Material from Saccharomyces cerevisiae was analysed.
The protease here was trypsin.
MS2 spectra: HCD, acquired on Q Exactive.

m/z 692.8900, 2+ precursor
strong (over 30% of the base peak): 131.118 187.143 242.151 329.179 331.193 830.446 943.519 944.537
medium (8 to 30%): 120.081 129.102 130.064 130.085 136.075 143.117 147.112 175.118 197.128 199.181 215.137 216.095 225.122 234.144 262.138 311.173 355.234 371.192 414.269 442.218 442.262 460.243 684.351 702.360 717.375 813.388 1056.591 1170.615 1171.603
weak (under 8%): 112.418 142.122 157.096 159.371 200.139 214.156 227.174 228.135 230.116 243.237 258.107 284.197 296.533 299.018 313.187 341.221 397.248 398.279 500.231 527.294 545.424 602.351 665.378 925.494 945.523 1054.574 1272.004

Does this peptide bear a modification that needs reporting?
No.

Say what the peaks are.
* 147.112 = y1
* 234.144 = y2
* 331.193 = y3
* 460.243 = y4
* 702.360 = y6
* 943.519 = y8
* 1056.591 = y9
* 1170.615 = y10
* 215.137 = b2
* 329.179 = b3
* 442.262 = b4
* 1054.574 = b9
* 129.102 = y1-H2O
* 130.085 = y1-NH3
* 313.187 = y3-H2O
* 442.218 = y4-H2O
* 684.351 = y6-H2O
* 813.388 = y7-NH3
* 925.494 = y8-H2O
* 197.128 = b2-H2O
* 311.173 = b3-H2O
* 187.143 = a2
* 414.269 = a4
* 199.181 = int. LL-CO
* 200.139 = int. NL-CO
* 214.156 = int. LQ-CO
* 216.095 = int. TN
* 227.174 = int. LL
* 228.135 = int. NL
* 242.151 = int. LQ
* 258.107 = int. QE
* 355.234 = int. LLQ
* 371.192 = int. LQE
* 500.231 = int. QELE

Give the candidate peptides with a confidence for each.
ITNLLQELEPSK, probability 0.90

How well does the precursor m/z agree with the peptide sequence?
Theoretical m/z = 692.8877, thus error = +3.2 ppm.

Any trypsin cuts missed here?
No, none.

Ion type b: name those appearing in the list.
b2, b3, b4 and b9.

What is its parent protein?
Killer toxin-resistance protein 5 (KRE5, P22023), residues 369 to 380.